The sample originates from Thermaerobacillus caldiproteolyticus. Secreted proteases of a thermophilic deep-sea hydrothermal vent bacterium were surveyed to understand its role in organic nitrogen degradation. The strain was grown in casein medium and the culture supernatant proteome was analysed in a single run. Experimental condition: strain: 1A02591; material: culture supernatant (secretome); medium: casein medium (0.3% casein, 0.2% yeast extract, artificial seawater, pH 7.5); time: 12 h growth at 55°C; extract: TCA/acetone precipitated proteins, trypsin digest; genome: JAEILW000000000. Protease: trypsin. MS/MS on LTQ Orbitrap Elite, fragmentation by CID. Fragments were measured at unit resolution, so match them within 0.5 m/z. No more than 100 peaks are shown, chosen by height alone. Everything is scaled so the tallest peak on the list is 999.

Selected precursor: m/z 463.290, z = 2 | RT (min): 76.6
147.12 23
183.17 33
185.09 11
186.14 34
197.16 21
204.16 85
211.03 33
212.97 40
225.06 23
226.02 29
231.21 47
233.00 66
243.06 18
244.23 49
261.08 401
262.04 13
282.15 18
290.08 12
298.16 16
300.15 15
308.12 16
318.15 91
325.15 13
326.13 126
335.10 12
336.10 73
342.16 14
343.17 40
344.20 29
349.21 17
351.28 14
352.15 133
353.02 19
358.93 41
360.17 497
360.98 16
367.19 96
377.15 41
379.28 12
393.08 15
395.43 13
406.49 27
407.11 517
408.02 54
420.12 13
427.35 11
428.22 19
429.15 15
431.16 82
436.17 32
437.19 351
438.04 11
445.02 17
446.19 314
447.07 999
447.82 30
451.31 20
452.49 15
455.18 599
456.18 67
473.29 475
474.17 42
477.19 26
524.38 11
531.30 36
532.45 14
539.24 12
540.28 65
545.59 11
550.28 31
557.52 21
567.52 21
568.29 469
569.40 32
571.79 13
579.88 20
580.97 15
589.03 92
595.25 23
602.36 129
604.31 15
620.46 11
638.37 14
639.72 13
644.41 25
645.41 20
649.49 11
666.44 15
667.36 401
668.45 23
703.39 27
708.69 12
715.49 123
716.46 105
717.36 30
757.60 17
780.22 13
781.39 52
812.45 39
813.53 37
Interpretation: LPAIEALAK
Est. probability: 90%
Modifications: none; Theoretical neutral mass: 924.5644 Da; Share of listed intensity explained: 19%; Protein match: Histidine ammonia-lyase (hutH, A0A7V9Z9Q0); Taxon: Thermaerobacillus caldiproteolyticus; Order not shown by the fragments: E5-A6, L7-A8
Fragment assignments: y1 (147.12) | a2 (183.17) | b2 (211.03) | a4 (367.19) | y8^2 (407.11) | precursor-17^2 (455.18) | y5 (531.30) | y5+i (532.45) | b6 (595.25) | y6 (644.41) | y7 (715.49) | y8 (812.45)